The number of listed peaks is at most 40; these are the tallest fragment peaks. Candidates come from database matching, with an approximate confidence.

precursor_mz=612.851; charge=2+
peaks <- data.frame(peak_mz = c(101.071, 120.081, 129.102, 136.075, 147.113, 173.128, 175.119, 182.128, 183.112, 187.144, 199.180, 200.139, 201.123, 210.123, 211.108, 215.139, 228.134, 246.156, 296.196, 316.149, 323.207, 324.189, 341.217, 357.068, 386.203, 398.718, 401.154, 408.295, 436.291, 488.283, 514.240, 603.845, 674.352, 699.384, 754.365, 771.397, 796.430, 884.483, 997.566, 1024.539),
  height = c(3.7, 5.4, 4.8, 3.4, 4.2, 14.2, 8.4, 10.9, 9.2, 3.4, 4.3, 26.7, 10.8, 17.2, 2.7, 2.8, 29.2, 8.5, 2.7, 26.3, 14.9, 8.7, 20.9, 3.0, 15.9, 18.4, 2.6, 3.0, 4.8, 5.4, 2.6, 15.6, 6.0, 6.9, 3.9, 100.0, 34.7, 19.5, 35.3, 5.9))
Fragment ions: {"y1 +R": 175.119, "y2 +A": 246.156, "y4 +LE": 488.283, "y6 +GE": 674.352, "y7 +P": 771.397, "y7(2+)": 386.203, "y8 +I": 884.483, "y9 +I": 997.566, "b2 +QV": 228.134, "b3 +I": 341.217, "y7-17": 754.365, "b2-18": 210.123, "b2-17": 211.108, "b3-18": 323.207, "b3-17": 324.189, "b4-18": 436.291, "a1": 101.071, "a2": 200.139, "prec-18(2+)": 603.845}
Candidates, best first: {"QVIIPGELEAR": "secure, 99%"}
Modified residues: none
Calculated mass: 1223.6874 Da
Backbone bonds with an ion: 7 of 10
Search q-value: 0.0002
Organism: Marchantia polymorpha
Observed mass: 1223.687 Da
Stretches of unproven order: Q1-V2, G6-E7, L8-E9

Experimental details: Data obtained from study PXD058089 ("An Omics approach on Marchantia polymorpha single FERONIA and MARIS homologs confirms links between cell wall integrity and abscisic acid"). This one is from Marchantia polymorpha. Recorded for this sample: run type: fraction series; material: thallus with rhizoids; pooled conditions: Tak-1, Tak-2, Mpfer-1, Mpmri-1; extract: strong cation exchange fractionation; fraction: SCX fraction 6. The peptides result from digestion with trypsin. Fragmentation by HCD; spectra measured on Q Exactive Plus.